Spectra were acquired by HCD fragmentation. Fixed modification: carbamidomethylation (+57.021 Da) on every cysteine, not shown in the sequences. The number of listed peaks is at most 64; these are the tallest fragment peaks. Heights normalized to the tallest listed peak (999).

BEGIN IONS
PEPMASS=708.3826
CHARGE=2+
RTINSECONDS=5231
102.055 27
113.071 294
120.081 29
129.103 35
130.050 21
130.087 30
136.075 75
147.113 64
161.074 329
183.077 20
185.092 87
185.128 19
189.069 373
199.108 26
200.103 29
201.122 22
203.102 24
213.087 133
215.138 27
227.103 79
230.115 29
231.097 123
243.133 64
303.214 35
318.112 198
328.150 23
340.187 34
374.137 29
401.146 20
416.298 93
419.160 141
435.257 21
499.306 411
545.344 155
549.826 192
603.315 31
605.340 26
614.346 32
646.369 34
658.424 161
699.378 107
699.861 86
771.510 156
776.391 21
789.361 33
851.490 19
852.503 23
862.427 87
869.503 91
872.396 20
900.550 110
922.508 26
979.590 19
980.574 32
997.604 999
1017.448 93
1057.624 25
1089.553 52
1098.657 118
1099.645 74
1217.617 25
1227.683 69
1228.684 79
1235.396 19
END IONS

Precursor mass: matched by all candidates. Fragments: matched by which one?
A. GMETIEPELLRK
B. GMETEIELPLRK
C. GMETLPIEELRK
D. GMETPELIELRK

D, peptide GMETPELIELRK. Matching b and y ions: 13 for A, 12 for B, 13 for C and 15 for D.

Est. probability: 0.99
Marked peaks: 147.113 (y1) | 303.214 (y2) | 416.298 (y3) | 545.344 (y4) | 658.424 (y5) | 771.510 (y6) | 900.550 (y7) | 997.604 (y8) | 499.306 (y8²⁺) | 1098.657 (y9) | 549.826 (y9²⁺) | 614.346 (y10²⁺) | 189.069 (b2) | 318.112 (b3) | 419.160 (b4) | 129.103 (y1-H2O) | 130.087 (y1-NH3) | 979.590 (y8-H2O) | 980.574 (y8-NH3) | 605.340 (y10-H2O²⁺) | 401.146 (b4-H2O) | 161.074 (a2) | 699.378 (precursor-H2O²⁺) | 199.108 (int TP) | 203.102 (int ET-CO) | 213.087 (int ET-H2O) | 215.138 (int EL-CO) | 227.103 (int PE) | 231.097 (int ET) | 243.133 (int EL) | 328.150 (int ETP) | 340.187 (int PEL) | 102.055 (imm(E))